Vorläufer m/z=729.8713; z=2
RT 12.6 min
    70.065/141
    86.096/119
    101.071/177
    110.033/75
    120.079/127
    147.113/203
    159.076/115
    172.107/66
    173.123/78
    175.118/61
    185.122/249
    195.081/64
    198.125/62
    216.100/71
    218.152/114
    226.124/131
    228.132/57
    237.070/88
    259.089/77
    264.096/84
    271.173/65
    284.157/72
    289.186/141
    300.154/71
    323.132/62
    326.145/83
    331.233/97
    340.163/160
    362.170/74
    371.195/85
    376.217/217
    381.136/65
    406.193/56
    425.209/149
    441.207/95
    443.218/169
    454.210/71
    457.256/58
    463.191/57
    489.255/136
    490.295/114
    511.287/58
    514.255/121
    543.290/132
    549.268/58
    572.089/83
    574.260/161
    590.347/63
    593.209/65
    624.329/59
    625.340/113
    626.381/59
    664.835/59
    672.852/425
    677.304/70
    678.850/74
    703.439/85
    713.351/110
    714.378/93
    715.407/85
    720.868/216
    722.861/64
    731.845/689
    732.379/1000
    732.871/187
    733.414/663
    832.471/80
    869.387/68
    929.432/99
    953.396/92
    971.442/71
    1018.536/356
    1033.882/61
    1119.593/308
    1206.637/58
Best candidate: NPQTGEEITISAAK (0.99)
Formula: C61H103N17O24 | Theoretical neutral mass: 1457.7362 Da | Mass error: -5.6 ppm | Share of listed intensity explained: 30% | Bond coverage: 11 of 13 | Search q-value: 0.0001 | Protein: DNA-binding protein HU-beta (NS1) (HU-1) (hupB, G4T2I3) | Species: Methylotuvimicrobium alcaliphilum
Assigned peaks: immonium P at 70.065, immonium L/I at 86.096, immonium Q at 101.071, y1 at 147.113, y2 at 218.152, y3 at 289.186, b3-17 at 323.132, b3 at 340.163, y4 at 376.217, b4 at 441.207, y6 at 590.347, y12(2+) at 624.329, y13(2+) at 672.852, y7 at 703.439, p-18(2+) at 720.868, y8 at 832.471, b8 at 869.387, y10 at 1018.536, y11 at 1119.593

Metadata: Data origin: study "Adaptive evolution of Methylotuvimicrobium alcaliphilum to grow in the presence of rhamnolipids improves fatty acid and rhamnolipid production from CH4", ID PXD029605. The specimen is from Methylotuvimicrobium alcaliphilum 20Z. Conditions of this sample: material: cells; medium: Pi medium with methane. Peptides were produced with trypsin as the protease. The data come from 6550 iFunnel Q-TOF LC/MS.